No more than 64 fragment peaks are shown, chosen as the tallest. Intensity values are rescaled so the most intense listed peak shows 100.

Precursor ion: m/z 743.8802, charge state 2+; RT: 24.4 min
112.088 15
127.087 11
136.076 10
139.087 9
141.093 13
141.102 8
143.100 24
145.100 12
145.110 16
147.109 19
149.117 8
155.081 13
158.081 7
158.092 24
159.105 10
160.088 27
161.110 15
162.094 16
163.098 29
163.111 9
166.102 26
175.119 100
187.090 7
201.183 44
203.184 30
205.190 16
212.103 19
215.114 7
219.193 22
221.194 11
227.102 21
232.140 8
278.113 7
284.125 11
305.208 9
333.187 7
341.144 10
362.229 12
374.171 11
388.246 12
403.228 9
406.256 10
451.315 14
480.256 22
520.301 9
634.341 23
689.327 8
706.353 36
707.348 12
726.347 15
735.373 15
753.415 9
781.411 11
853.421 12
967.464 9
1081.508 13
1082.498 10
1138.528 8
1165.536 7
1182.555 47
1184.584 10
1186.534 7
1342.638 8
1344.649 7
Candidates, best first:
* [iTRAQ8plex]-TNNFPEFTGR, probability 0.99
Calculated mass: 1485.7519 Da; Error: -4.1 ppm; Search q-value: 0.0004; Organism: Microcystis aeruginosa
Fragment ions:
- 175.12: y1
- 232.14: y2
- 333.19: y3
- 480.26: y4
- 706.35: y6
- 853.42: y7
- 967.46: y8
- 1081.51: y9
- 406.26: b1
- 520.30: b2
- 634.34: b3
- 781.41: b4
- 158.09: y1-NH3
- 215.11: y2-NH3
- 689.33: y6-NH3
- 753.42: a4
- 735.37: precursor-NH3++
- 374.17: int. FPE
- 112.09: R-NH3 immonium

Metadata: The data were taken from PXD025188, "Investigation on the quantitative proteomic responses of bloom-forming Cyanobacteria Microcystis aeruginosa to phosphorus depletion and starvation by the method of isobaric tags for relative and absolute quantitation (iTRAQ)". Species sampled: Microcystis aeruginosa. The study asks how phosphorus limitation changes the proteome of the bloom-forming cyanobacterium Microcystis aeruginosa FACHB-905 and its microcystin production. Cultures were grown for 7 days at 5.4, 0.054 or 0 mg/L phosphorus, and biological replicates were combined in one 8-plex iTRAQ experiment. The runs are the 15 SCX fractions of that single labelled mixture. Sample details: strain: FACHB-905; material: cells; medium: BG-11 with varied phosphorus; time: 7 days; mixed conditions: phosphorus 5.4 mg/L (2 replicates), 0.054 mg/L (3 replicates), 0 mg/L (3 replicates); fraction: SCX fraction 5. For digestion, trypsin was used. Mass spectrometer: Q Exactive HF. Fragmentation method: HCD.